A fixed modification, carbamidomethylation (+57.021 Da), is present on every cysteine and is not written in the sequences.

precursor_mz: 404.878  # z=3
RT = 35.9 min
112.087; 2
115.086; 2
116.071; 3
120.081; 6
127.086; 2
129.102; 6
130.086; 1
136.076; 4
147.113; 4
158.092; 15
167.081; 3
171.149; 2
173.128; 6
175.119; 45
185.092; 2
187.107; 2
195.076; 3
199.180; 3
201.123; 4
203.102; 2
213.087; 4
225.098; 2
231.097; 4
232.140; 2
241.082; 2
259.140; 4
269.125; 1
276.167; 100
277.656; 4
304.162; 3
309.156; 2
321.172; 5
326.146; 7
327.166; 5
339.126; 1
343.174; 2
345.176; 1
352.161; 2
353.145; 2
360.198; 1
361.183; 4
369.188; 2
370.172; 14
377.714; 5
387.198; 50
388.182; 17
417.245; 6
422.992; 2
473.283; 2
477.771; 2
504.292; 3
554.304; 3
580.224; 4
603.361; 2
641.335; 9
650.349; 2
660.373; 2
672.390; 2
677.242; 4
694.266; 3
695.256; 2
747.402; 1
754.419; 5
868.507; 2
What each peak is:
  112.09 immonium R-NH3
  158.09 y1-NH3
  175.12 y1
  231.10 a2
  241.08 b2-H2O
  277.66 y4 2+
  304.16 y2
  321.17 y5 2+
  377.71 y6 2+
  417.25 y3
  477.77 y8 2+
  554.30 y4
  641.34 y5
  754.42 y6
Sequence: EESLLSHIER
P(correct): 99%
Modified residues: none
Molecular formula: C51H85N15O19
Bonds covered: 7 of 9
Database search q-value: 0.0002
Source protein: Zinc finger protein 516 (ZNF516, Q92618)
Residues: 212-221
Order not shown by the fragments: S3-L4

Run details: The sample was obtained from Homo sapiens. Sample conditions: strain: JVM2; material: nuclear protein extract; genotype: BioID2-SOX11 fusion; treatment: doxycycline 0.1 ug/mL and biotin 50 uM; time: 24 h; extract: streptavidin pull-down of biotinylated proteins. enzyme=trypsin. Instrument: Orbitrap Fusion Lumos, HCD.